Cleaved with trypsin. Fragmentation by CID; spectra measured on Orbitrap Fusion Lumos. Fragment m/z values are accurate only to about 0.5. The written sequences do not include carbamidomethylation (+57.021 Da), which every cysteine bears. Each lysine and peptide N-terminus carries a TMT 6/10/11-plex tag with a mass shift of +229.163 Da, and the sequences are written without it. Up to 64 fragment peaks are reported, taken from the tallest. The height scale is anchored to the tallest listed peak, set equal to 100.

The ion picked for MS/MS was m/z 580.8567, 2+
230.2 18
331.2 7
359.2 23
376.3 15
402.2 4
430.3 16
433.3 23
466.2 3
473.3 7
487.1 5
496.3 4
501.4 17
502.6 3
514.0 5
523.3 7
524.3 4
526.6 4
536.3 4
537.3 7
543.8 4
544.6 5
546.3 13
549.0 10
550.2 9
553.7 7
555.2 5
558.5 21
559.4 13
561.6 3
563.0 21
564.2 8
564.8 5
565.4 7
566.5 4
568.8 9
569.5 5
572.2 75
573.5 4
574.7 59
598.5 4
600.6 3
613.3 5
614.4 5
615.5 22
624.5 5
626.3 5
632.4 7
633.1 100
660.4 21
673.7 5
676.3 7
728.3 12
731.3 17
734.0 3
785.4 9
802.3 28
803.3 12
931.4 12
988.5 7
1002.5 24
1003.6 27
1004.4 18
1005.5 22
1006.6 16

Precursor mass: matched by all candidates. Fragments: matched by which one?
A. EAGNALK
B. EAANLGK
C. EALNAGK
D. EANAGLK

B, namely EAANLGK.

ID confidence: confident, 99%
Peak annotations: 331.2 (a1), 359.2 (b1), 376.3 (y1), 402.2 (a2), 430.3 (b2), 433.3 (y2), 473.3 (a3), 501.4 (b3), 502.6 (b3 iso1), 546.3 (y3), 572.2 (precursor-H2O²⁺), 615.5 (b4), 660.4 (y4), 728.3 (b5), 731.3 (y5), 785.4 (b6), 802.3 (y6), 803.3 (y6 iso1)